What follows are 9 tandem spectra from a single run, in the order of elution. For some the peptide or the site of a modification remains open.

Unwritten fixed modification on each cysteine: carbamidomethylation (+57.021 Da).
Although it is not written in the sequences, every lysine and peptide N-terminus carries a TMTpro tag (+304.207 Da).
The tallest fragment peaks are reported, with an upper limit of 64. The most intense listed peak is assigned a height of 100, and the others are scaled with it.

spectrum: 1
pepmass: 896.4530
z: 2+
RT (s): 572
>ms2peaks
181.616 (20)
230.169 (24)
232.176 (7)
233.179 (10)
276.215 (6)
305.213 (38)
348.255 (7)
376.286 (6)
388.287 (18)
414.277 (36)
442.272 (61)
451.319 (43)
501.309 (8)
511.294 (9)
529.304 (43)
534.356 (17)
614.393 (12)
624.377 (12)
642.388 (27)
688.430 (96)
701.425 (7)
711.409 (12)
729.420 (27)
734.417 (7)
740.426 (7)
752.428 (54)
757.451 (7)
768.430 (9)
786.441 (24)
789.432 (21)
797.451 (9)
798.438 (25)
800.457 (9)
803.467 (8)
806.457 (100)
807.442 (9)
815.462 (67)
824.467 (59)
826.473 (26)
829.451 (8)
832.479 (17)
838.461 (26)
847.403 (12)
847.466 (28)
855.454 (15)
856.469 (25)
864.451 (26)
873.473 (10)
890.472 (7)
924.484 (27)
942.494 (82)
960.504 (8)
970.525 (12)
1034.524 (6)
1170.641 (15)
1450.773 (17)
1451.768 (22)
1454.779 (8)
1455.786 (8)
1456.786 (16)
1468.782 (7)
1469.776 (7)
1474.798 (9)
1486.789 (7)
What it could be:
#1 HSLSGSS(ph)PGM(ox)K, 98%
Fragment assignments:
mz,ion
305.213,tag ion
414.277,a1
442.272,b1
451.319,y1
501.309,a2
511.294,b2-H2O
529.304,b2
534.356,y2-CH4SO
614.393,a3
624.377,b3-H2O
642.388,b3
688.430,y4-CH4SO
701.425,a4
711.409,b4-H2O
729.420,b4
734.417,y4-H2O
752.428,y4
768.430,b5-H2O
786.441,b5
847.466,p-H3PO4^2
864.451,p-CH4SO^2
873.473,b6
942.494,b7-H3PO4

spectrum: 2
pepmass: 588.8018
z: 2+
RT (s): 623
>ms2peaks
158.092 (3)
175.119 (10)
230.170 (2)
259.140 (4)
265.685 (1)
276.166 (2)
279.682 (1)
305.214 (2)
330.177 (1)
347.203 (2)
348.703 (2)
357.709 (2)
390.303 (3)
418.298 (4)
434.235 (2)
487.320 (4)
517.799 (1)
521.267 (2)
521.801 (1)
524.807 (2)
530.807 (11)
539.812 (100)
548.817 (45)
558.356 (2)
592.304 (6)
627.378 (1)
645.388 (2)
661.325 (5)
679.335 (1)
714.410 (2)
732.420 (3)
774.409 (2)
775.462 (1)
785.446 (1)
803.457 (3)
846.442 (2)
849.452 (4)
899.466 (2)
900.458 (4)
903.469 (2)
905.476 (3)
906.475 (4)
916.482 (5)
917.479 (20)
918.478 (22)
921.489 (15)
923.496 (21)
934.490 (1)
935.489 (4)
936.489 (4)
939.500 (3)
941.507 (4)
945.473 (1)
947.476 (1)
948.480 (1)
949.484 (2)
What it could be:
#1 IS(ph)ASSATR, 99%
Fragment assignments:
mz,ion
158.092,y1-NH3
175.119,y1
259.140,y2-NH3
276.166,y2
305.214,tag ion
330.177,y3-NH3
347.203,y3
390.303,a1
418.298,b1
434.235,y4
487.320,b2-H3PO4
521.267,y5
539.812,p-H3PO4^2
558.356,b3-H3PO4
592.304,y6
645.388,b4-H3PO4
661.325,y7-H3PO4
732.420,b5-H3PO4
803.457,b6-H3PO4

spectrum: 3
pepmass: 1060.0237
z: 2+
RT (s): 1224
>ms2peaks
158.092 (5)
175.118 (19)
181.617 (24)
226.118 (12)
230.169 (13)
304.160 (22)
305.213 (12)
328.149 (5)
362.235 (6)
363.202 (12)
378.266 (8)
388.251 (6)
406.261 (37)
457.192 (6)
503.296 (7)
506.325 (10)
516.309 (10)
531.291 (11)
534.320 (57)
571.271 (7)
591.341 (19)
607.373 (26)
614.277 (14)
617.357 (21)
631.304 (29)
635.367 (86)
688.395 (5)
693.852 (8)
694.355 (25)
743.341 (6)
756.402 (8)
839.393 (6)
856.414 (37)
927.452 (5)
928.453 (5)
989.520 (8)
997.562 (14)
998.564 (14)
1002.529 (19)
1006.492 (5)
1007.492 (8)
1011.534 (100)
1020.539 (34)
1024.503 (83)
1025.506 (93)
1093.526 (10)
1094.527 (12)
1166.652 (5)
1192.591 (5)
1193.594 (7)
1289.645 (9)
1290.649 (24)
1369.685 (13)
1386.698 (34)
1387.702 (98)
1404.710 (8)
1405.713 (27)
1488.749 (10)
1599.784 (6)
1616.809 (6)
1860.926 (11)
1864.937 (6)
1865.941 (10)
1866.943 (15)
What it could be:
#1 TQTPPVS(ph)PAPQPTEER, 99%
Fragment assignments:
mz,ion
158.092,y1-NH3
175.118,y1
226.118,internal PQ
304.160,y2
305.213,tag ion
328.149,internal PTE
378.266,a1
406.261,b1
457.192,internal PTEE
506.325,a2
516.309,b2-H2O
534.320,b2
607.373,a3
614.277,y5-NH3
617.357,b3-H2O
631.304,y5
635.367,b3
693.852,y13-H3PO4^2
839.393,y7-NH3
856.414,y7
927.452,y8
928.453,y8 isotope
997.562,b7-H3PO4
998.564,b7-H3PO4 isotope
1006.492,y9-H2O
1024.503,y9
1025.506,y9 isotope
1093.526,y10-H3PO4
1094.527,y10-H3PO4 isotope
1192.591,b8
1193.594,b8 isotope
1289.645,y12-H3PO4
1386.698,y13-H3PO4
1488.749,b11

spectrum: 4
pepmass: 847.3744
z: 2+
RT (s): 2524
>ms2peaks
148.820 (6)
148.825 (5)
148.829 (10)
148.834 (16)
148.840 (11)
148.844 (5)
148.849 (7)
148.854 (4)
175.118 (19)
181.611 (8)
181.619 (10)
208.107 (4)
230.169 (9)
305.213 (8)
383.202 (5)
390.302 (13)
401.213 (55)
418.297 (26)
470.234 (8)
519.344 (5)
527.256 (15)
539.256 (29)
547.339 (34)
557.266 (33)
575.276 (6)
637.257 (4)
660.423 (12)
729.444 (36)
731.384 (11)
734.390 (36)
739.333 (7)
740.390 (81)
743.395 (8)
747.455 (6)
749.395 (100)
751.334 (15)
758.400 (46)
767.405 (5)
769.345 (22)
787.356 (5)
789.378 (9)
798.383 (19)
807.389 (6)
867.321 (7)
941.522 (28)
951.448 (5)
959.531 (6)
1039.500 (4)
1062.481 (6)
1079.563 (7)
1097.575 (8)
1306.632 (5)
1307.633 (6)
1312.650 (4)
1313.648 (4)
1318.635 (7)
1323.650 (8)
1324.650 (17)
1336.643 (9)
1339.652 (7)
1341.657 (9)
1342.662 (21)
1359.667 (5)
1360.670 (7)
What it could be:
#1 LEIS(ph)PDSS(ph)PER, 98%
Fragment assignments:
mz,ion
175.118,y1
305.213,tag ion
383.202,y3-H2O
390.302,a1
401.213,y3
418.297,b1
470.234,y4-H3PO4
519.344,a2
547.339,b2
557.266,y5-H3PO4
660.423,b3
729.444,b4-H3PO4
769.345,y7-H3PO4
798.383,p-H3PO4^2
867.321,y7
941.522,b6-H3PO4
1039.500,b6

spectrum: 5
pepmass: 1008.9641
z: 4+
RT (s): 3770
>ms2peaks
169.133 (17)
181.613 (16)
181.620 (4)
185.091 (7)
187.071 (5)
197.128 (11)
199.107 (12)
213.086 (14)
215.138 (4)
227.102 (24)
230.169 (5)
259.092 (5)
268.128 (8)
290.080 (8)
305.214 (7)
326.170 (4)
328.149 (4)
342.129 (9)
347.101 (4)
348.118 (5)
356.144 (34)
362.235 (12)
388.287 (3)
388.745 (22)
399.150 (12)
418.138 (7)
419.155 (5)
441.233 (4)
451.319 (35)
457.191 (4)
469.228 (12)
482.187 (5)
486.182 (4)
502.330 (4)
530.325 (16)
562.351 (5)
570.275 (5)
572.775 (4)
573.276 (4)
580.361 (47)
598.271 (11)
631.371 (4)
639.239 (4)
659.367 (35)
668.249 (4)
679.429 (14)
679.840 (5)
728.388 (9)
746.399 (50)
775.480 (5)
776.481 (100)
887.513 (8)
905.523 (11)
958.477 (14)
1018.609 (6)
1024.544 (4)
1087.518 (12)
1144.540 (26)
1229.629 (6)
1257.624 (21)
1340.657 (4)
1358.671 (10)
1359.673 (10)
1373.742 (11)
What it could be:
#1 GPAESPDEGITTTEGEGECEQT(ph)PEELEPVEK, 65%
#2 GPAESPDEGITTT(ph)EGEGECEQTPEELEPVEK, 20%
#3 GPAESPDEGITT(ph)TEGEGECEQTPEELEPVEK, 10%
Localization is not certain.
Fragment assignments (top candidate):
mz,ion
169.133,internal PV-CO
185.091,internal SP
187.071,internal EG
197.128,internal PV
199.107,internal PE-CO
213.086,internal PD
215.138,internal IT
227.102,internal PE
259.092,internal EE
290.080,internal EC
305.214,tag ion
326.170,internal EPV
342.129,internal PDE
347.101,internal GEC
356.144,internal PEE
362.235,b1
388.745,y4^2
399.150,internal PDEG
418.138,internal CEQ
451.319,y1
469.228,internal PEEL
502.330,a3
530.325,b3
562.351,y2-H2O
580.361,y2
598.271,internal PEELE
631.371,a4
659.367,b4
679.429,y3
728.388,b5-H2O
746.399,b5
776.481,y4
887.513,y5-H2O
905.523,y5
958.477,b7
1018.609,y6
1087.518,b8
1144.540,b9
1229.629,a10
1257.624,b10
1340.657,b11-H2O
1358.671,b11
1359.673,b11 isotope
1373.742,y9

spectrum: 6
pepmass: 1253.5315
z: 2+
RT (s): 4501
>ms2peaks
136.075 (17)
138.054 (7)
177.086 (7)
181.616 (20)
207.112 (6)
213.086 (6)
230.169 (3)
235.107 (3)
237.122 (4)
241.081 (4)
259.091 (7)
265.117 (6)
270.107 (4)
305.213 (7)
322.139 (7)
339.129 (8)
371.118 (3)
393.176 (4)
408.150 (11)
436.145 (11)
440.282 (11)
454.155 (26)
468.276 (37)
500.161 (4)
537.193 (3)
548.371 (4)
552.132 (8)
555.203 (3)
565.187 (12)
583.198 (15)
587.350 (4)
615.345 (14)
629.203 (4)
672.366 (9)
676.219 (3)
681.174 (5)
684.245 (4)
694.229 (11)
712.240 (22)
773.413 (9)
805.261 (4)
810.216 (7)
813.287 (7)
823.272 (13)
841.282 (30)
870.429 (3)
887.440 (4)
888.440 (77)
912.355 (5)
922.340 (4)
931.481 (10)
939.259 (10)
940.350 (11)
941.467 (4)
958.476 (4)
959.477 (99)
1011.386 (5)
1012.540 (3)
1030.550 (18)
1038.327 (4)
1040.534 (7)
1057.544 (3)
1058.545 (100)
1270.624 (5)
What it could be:
#1 YFGTDAVPDGS(ph)DEEEVAYTG, 85%
#2 YFGTDAVPDGSDEEEVAYT(ph)G, 5%
Localization is not certain.
Fragment assignments (top candidate):
mz,ion
136.075,Imm-Y
177.086,y2
207.112,internal AY-CO
213.086,internal PD
235.107,internal AY
237.122,internal YT-CO
241.081,internal EE-H2O
259.091,internal EE
265.117,internal YT
270.107,internal PDG
305.213,tag ion
322.139,y3-H2O
393.176,y4-H2O
440.282,a1
468.276,b1
552.132,internal PDGS(ph)D
587.350,a2
615.345,b2
672.366,b3
681.174,internal PDGS(ph)DE
773.413,b4
870.429,b5-H2O
888.440,b5
931.481,a6
941.467,b6-H2O
959.477,b6
1030.550,a7
1040.534,b7-H2O
1058.545,b7
1270.624,b9

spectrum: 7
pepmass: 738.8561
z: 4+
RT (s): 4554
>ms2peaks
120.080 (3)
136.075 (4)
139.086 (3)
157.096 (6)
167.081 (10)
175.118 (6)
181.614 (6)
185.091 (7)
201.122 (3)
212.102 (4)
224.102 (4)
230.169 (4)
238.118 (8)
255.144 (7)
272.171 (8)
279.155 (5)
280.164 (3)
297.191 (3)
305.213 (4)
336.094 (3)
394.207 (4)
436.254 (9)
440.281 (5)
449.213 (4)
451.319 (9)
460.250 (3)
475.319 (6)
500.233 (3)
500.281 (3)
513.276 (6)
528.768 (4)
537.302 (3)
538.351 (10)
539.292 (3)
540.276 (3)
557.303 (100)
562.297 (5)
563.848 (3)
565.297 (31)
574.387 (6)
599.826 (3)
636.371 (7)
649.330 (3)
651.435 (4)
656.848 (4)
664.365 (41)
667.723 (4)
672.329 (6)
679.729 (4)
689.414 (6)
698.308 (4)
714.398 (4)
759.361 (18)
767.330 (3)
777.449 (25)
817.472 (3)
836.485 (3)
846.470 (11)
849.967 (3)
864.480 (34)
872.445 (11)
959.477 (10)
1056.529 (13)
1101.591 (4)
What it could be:
#1 MEVLSPAS(ph)PGGLSDGNPSLSDPSTPR, 95%
Fragment assignments:
mz,ion
157.096,internal SP-CO
167.081,internal SP-H2O
175.118,y1
185.091,internal SP
201.122,internal LS
212.102,internal NP
255.144,y2-NH3
272.171,y2
279.155,y5^2
305.213,tag ion
336.094,internal PAS(ph)
436.254,b1
460.250,y4
500.233,internal PSLSD
528.768,y10^2
537.302,a2
539.292,y5-H2O
540.276,y5-NH3
557.303,y5
565.297,b2
636.371,a3
664.365,b3
672.329,y6
759.361,y7
777.449,b4
836.485,a5
846.470,b5-H2O
864.480,b5
872.445,y8
959.477,y9
1056.529,y10
1101.591,b8-H3PO4

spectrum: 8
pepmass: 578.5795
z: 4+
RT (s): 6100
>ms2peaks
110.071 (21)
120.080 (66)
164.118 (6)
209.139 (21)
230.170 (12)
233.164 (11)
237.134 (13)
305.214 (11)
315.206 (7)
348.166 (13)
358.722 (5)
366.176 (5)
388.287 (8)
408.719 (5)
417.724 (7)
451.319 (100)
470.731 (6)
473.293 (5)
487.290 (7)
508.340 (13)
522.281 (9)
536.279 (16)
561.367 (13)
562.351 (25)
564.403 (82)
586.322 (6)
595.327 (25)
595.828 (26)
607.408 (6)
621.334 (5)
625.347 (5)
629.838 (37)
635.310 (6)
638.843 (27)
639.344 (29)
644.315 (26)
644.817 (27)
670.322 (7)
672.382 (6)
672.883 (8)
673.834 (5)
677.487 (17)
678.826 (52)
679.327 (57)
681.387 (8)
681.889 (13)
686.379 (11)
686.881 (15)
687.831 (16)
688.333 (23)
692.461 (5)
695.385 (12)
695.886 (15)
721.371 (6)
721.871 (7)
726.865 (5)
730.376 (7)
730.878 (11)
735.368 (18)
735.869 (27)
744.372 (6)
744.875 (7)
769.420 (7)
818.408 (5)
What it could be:
#1 RVS(ph)SSGLTDSLFILK, 85%
#2 RVSS(ph)SGLTDSLFILK, 15%
Localization is not certain.
Fragment assignments (top candidate):
mz,ion
120.080,Imm-F
305.214,tag ion
315.206,b3-H3PO4^2
358.722,b4-H3PO4^2
451.319,y1
470.731,b6-H2O^2
487.290,b7-H3PO4^2
536.279,b7^2
564.403,y2
595.327,b9-H3PO4^2
595.828,b9-H3PO4^2 isotope
635.310,b9-H2O^2
638.843,b10-H3PO4^2
639.344,b10-H3PO4^2 isotope
644.315,b9^2
644.817,b9^2 isotope
677.487,y3
678.826,b10-H2O^2
679.327,b10-H2O^2 isotope
687.831,b10^2
688.333,b10^2 isotope
695.385,b11-H3PO4^2
695.886,b11-H3PO4^2 isotope
735.368,b11-H2O^2
735.869,b11-H2O^2 isotope
744.372,b11^2
744.875,b11^2 isotope

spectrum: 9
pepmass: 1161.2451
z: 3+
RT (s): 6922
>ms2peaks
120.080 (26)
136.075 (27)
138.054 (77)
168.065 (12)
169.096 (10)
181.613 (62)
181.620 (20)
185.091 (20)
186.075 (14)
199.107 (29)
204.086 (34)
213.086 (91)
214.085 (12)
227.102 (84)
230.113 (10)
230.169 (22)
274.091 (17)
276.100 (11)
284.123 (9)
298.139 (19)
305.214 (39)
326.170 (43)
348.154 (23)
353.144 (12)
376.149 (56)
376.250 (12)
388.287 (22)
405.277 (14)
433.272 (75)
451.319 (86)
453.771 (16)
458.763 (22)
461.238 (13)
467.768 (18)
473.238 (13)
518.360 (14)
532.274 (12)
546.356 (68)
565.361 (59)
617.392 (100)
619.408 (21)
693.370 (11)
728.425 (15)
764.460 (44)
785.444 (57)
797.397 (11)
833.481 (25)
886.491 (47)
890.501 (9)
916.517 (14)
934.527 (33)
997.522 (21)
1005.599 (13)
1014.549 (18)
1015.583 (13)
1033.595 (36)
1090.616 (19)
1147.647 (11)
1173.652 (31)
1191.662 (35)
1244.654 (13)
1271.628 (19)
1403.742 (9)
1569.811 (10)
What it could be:
#1 QLAFS(ph)TVGTPDYIAPEVFM(ox)QTGYNK, 90%
#2 QLAFST(ph)VGTPDYIAPEVFM(ox)QTGYNK, 10%
Localization is not certain.
Fragment assignments (top candidate):
mz,ion
120.080,Imm-F
136.075,Imm-Y
169.096,internal AP
185.091,internal PD-CO
199.107,internal TP
213.086,internal PD
227.102,internal PE
230.113,internal QT
276.100,internal M(ox)Q
298.139,internal APE
305.214,tag ion
326.170,internal PEV
376.149,internal PDY
405.277,a1
433.272,b1
451.319,y1
473.238,internal PEVF
518.360,a2
546.356,b2
565.361,y2
617.392,b3
728.425,y3
764.460,b4
785.444,y4
833.481,b5-H3PO4
886.491,y5
934.527,b6-H3PO4
997.522,y6-NH3
1014.549,y6
1033.595,b7-H3PO4
1090.616,b8-H3PO4
1191.662,b9-H3PO4
1244.654,y8-CH4SO
1271.628,b9-H2O
1403.742,b11-H3PO4
1569.811,y11-CH4SO

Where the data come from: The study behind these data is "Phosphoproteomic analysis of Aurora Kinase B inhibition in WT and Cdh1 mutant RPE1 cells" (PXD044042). Sample species: Homo sapiens. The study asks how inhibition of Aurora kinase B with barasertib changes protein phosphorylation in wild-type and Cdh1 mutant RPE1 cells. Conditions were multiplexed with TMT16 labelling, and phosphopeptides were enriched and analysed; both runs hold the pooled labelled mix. Urea lysis, reduction/alkylation, LysC/trypsin digestion, TMT16 labelling, pooling, Fe-NTA phosphopeptide enrichment, StageTip desalting; hrMS2 on Orbitrap Eclipse (flow-through fractionated by basic reverse phase for RTS-SPS-MS3). Conditions of this sample: strain: RPE1; material: cells; tmt mix: wild type and Cdh1 mutant, barasertib and untreated. The enzyme used for digestion was trypsin. MS instrument: Orbitrap Eclipse | fragmentation: HCD.